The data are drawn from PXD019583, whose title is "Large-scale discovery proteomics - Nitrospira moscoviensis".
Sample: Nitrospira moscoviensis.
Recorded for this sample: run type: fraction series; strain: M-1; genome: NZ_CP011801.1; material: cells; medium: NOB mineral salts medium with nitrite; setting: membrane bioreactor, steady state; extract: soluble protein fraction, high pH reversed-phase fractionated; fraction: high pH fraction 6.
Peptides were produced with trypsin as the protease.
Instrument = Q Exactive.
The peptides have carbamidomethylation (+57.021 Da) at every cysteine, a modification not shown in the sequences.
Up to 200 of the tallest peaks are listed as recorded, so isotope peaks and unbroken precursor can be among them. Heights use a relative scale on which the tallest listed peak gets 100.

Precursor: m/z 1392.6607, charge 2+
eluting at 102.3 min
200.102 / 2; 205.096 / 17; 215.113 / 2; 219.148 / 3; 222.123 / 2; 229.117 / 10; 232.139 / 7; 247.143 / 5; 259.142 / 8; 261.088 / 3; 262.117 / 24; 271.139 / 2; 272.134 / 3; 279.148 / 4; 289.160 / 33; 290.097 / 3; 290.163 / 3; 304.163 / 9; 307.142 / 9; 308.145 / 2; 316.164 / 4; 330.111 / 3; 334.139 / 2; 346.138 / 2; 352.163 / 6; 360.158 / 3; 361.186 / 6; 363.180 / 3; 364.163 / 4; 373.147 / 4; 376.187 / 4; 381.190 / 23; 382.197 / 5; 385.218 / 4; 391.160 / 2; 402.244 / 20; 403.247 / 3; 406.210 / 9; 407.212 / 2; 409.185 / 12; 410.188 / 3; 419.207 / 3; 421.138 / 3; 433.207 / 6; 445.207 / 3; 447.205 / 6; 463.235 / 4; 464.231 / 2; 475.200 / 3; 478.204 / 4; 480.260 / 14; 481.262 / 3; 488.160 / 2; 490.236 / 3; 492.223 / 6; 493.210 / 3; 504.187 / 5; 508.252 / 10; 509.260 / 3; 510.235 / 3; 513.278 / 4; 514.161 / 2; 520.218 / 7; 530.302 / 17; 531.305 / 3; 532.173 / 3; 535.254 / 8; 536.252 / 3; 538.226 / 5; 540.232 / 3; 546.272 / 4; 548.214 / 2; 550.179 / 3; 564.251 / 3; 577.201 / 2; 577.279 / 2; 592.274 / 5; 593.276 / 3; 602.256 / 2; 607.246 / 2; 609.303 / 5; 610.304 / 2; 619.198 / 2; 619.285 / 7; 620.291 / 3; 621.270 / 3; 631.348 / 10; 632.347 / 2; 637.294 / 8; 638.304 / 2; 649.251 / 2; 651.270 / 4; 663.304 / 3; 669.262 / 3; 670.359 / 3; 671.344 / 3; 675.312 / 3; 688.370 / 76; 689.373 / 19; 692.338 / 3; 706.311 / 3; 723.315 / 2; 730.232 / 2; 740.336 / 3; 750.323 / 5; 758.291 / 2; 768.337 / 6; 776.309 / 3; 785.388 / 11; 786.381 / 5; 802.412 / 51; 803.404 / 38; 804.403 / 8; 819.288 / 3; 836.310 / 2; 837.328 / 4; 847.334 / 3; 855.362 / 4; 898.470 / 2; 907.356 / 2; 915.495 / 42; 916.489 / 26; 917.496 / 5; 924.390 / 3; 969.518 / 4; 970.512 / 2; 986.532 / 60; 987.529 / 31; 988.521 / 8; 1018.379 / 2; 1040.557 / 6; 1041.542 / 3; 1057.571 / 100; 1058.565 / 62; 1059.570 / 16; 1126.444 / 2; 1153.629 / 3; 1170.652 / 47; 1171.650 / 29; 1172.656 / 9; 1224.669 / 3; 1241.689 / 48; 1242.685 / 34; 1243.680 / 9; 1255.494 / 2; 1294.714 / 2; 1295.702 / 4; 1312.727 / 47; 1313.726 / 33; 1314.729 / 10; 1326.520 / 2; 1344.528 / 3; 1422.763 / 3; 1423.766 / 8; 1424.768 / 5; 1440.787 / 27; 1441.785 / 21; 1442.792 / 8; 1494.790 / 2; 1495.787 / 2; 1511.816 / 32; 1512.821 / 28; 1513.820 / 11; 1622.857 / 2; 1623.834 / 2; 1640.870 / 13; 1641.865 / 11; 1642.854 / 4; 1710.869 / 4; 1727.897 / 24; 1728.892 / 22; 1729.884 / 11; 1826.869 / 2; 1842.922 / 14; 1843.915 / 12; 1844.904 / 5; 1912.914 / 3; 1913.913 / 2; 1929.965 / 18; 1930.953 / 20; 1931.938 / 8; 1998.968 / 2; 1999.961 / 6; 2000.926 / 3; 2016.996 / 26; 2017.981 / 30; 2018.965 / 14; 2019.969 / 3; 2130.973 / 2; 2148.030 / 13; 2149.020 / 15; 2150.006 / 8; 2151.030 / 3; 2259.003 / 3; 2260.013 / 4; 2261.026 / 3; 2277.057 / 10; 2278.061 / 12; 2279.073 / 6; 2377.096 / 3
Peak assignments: 200.102 = int. AQ; 205.096 = b2; 215.113 = y2-NH3; 219.148 = int. FV-CO; 229.117 = int. VE; 232.139 = y2; 247.143 = int. FV; 261.088 = int. EM; 262.117 = b3; 271.139 = int. AQA; 272.134 = y3-NH3; 289.160 = y3; 290.097 = int. SSD; 290.163 = y3 isotope; 304.163 = int. GFV; 352.163 = int. FGF; 360.158 = int. VEM; 376.187 = int. FVE; 381.190 = a4; 382.197 = a4 isotope; 385.218 = y4-NH3; 402.244 = y4; 403.247 = y4 isotope; 409.185 = b4; 410.188 = b4 isotope; 421.138 = int. MSSD; 433.207 = int. GFVE; 480.260 = a5; 481.262 = a5 isotope; 508.252 = b5; 509.260 = b5 isotope; 513.278 = y5-NH3; 530.302 = y5; 531.305 = y5 isotope; 609.303 = a6; 610.304 = a6 isotope; 619.285 = b6-H2O; 620.291 = b6-H2O isotope; 631.348 = y6; 632.347 = y6 isotope; 637.294 = b6; 670.359 = y7-H2O; 671.344 = y7-NH3; 688.370 = y7; 689.373 = y7 isotope; 740.336 = a7; 750.323 = b7-H2O; 768.337 = b7; 785.388 = y8-NH3; 802.412 = y8; 855.362 = b8; 898.470 = y9-NH3; 915.495 = y9; 924.390 = b9-H2O; 986.532 = y10; 987.529 = y10 isotope; 1057.571 = y11; 1058.565 = y11 isotope; 1059.570 = y11 2nd isotope; 1126.444 = b11-H2O; 1153.629 = y12-NH3; 1170.652 = y12; 1171.650 = y12 isotope; 1172.656 = y12 2nd isotope; 1224.669 = y13-NH3; 1241.689 = y13; 1242.685 = y13 isotope; 1243.680 = y13 2nd isotope; 1255.494 = b12-H2O; 1294.714 = y14-H2O; 1295.702 = y14-NH3; 1312.727 = y14; 1313.726 = y14 isotope; 1314.729 = y14 2nd isotope; 1326.520 = b13-H2O; 1344.528 = b13; 1422.763 = y15-H2O; 1423.766 = y15-NH3; 1424.768 = y15-NH3 isotope; 1440.787 = y15; 1441.785 = y15 isotope; 1442.792 = y15 2nd isotope; 1494.790 = y16-NH3; 1495.787 = y16-NH3 isotope; 1511.816 = y16; 1512.821 = y16 isotope; 1513.820 = y16 2nd isotope; 1622.857 = y17-H2O; 1623.834 = y17-NH3; 1640.870 = y17; 1641.865 = y17 isotope; 1642.854 = y17 2nd isotope; 1710.869 = y18-NH3; 1727.897 = y18; 1728.892 = y18 isotope; 1729.884 = y18 2nd isotope; 1842.922 = y19; 1843.915 = y19 isotope; 1844.904 = y19 2nd isotope; 1912.914 = y20-NH3; 1913.913 = y20-NH3 isotope; 1929.965 = y20; 1930.953 = y20 isotope; 1998.968 = y21-H2O; 1999.961 = y21-NH3; 2016.996 = y21; 2148.030 = y22; 2149.020 = y22 isotope; 2150.006 = y22 2nd isotope; 2277.057 = y23; 2278.061 = y23 isotope; 2279.073 = y23 2nd isotope
Peptide: GFGFVEMSSDSEAQAAIAALNGTQLGGR
Probability: 99%
Modifications: none; Intensity explained: 78%; Cleavages seen: 25 of 27; Precursor neutral mass: 2783.307 Da